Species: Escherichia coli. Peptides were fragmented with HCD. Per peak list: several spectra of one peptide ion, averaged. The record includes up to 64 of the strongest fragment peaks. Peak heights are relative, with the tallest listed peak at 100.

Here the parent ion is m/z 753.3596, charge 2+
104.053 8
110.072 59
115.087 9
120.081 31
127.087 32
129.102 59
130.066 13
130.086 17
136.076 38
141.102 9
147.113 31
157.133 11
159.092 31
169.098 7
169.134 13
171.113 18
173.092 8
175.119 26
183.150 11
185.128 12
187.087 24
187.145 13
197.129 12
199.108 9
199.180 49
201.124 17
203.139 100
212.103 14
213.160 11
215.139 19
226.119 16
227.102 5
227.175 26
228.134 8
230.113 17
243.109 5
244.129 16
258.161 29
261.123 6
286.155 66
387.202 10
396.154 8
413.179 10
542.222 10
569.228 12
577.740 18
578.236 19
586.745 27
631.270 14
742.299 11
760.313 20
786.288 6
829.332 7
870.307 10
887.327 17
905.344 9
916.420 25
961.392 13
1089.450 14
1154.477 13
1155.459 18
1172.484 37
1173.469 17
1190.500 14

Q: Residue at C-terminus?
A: Alanine, written A.

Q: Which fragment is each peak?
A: 203.139 is y2 | 286.155 is b2 | 387.202 is b3 | 631.270 is b5 | 760.313 is b6 | 961.392 is b8 | 1089.450 is b9 | 1190.500 is b10 | 185.128 is y2-H2O | 742.299 is b6-H2O | 829.332 is b7-H2O | 1172.484 is b10-H2O | 1173.469 is b10-NH3 | 258.161 is a2 | 159.092 is immonium W

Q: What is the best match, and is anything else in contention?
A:
1. VWTDEESNQTIIA: 99%

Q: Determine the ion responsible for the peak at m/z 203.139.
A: The ion y2 accounts for m/z 203.139: the last 2 residues (IA), charge 1+.